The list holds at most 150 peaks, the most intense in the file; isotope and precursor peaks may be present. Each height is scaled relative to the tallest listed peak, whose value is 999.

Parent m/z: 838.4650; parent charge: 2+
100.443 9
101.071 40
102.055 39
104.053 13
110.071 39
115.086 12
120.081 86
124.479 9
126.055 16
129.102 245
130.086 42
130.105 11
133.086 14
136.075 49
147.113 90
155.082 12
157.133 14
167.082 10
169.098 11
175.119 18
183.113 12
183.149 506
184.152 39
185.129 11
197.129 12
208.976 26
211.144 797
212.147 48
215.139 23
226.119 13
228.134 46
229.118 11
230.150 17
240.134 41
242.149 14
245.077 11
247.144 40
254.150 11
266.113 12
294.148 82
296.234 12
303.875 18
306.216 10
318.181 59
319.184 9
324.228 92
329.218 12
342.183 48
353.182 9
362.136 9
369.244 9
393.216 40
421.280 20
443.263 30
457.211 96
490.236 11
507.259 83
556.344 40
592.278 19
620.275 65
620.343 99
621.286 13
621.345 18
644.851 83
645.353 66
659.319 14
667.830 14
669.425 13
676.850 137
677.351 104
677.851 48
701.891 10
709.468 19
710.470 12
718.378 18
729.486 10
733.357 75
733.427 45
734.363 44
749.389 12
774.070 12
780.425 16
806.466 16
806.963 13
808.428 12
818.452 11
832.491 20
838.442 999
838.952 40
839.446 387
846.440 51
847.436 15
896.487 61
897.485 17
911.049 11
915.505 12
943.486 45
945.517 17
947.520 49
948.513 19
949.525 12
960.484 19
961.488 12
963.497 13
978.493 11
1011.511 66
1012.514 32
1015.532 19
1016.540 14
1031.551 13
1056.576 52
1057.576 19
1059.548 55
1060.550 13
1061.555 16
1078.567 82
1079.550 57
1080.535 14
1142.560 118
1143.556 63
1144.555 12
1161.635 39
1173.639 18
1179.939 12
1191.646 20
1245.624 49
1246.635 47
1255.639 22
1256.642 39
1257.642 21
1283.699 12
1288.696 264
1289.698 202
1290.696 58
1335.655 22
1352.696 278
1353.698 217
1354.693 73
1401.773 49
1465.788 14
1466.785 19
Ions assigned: [(104.053, "immonium M"), (129.102, "y1-H2O"), (130.086, "y1-NH3"), (130.105, "y1-H2O 13C"), (136.075, "immonium Y"), (147.113, "y1"), (183.149, "a2"), (184.152, "a2 13C"), (211.144, "b2"), (212.147, "b2 13C"), (228.134, "int. LN"), (230.150, "y2-CH4SO"), (294.148, "y2"), (296.234, "a3"), (306.216, "b3-H2O"), (324.228, "b3"), (329.218, "y3-CH4SO"), (342.183, "int. PLM"), (393.216, "y3"), (421.280, "b4"), (443.263, "y4-CH4SO"), (457.211, "int. PLMD"), (490.236, "y4-NH3"), (507.259, "y4"), (556.344, "y5-CH4SO"), (620.275, "int. PLMDY"), (620.343, "y5"), (621.345, "y5 13C"), (644.851, "y11-CH4SO(2+)"), (645.353, "y11-CH4SO(2+) 13C"), (669.425, "y6-CH4SO"), (676.850, "y11(2+)"), (677.351, "y11(2+) 13C"), (677.851, "y11(2+) 13C2"), (733.357, "int. PLMDYI"), (733.427, "y6"), (734.363, "int. PLMDYI 13C"), (780.425, "b7"), (806.466, "parent-CH4SO(2+)"), (806.963, "parent-CH4SO(2+) 13C"), (832.491, "y7-CH4SO"), (896.487, "y7"), (897.485, "y7 13C"), (915.505, "a8"), (943.486, "b8"), (947.520, "y8-CH4SO"), (1011.511, "y8"), (1012.514, "y8 13C"), (1056.576, "b9"), (1057.576, "b9 13C"), (1142.560, "y9"), (1143.556, "y9 13C"), (1144.555, "y9 13C2"), (1191.646, "y10-CH4SO"), (1255.639, "y10"), (1283.699, "b11"), (1288.696, "y11-CH4SO"), (1289.698, "y11-CH4SO 13C"), (1290.696, "y11-CH4SO 13C2"), (1335.655, "y11-NH3"), (1352.696, "y11"), (1353.698, "y11 13C"), (1354.693, "y11 13C2"), (1401.773, "y12-CH4SO"), (1465.788, "y12"), (1466.785, "y12 13C")]
Best match: IPIPLMDYILNVM(+15.99)K [99%]
Modifications: oxidation on M13
Formula: C78H130N16O20S2
Precursor error: +3.9 ppm
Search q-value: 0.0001
Protein's organism: Homo sapiens
Precursor neutral mass: 1674.915 Da
Residues the ladder does not order: I1-P2

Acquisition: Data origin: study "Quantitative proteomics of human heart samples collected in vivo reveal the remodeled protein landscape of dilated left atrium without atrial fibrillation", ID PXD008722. Biological source: Homo sapiens. The sample: material: right atrium biopsy; clinical group: mitral valve regurgitation; fraction: 7. The sample was digested using trypsin. Acquired on Q Exactive with HCD.